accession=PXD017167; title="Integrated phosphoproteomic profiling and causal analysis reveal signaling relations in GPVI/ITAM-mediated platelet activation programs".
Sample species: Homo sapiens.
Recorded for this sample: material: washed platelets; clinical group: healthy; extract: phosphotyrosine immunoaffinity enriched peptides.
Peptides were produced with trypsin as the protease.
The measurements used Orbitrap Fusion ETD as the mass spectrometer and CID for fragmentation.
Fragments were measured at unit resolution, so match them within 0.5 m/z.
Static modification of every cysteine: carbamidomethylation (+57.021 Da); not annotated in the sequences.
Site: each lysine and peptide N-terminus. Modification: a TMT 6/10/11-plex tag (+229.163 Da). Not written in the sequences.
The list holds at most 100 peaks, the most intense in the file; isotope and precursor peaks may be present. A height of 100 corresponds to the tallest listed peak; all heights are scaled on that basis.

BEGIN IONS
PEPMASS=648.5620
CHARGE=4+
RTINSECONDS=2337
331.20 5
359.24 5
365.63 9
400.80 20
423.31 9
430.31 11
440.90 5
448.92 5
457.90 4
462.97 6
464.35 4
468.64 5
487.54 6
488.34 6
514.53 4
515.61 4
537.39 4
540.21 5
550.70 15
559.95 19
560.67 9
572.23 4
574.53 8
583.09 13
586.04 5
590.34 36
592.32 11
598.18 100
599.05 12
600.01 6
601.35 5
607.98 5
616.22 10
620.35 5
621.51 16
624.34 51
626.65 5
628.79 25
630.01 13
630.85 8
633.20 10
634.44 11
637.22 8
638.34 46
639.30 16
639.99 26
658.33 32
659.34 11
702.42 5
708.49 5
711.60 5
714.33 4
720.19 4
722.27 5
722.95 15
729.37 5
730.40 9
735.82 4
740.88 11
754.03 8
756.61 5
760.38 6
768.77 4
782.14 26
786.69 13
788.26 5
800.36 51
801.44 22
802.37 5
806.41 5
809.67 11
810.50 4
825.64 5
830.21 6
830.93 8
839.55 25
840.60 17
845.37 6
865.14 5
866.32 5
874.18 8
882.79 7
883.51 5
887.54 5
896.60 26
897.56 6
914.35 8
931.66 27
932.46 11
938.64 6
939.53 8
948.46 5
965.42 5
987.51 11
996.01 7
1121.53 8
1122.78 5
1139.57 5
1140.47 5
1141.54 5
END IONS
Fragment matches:
b4 2+ 365.63
y6 2+ 400.80
b5 2+ 423.31
b2 464.35
b13 3+ 598.18
b3 601.35
y15 3+ 621.51
y10 2+ 624.34
b4 730.40
y6 800.36
y6 iso1 801.44
y13 2+ 809.67
b12 2+ 839.55
b5 845.37
b13 2+ 896.60
y7 914.35
y15 2+ 931.66
Plausible peptides:
  SFHEDEVDRVPHNPY(+79.97)ATLR, 95%
Monoisotopic mass: 2590.2169 Da | Precursor mass error: +0.8 ppm | Explained intensity: 35% | Cleavages seen: 8 of 18 | Source protein: FERM domain-containing protein 4B (FRMD4B, Q9Y2L6) | Position in protein: 856-874 | Residues the ladder does not order: S1-F2, V7-R9, V10-H12, P14-R19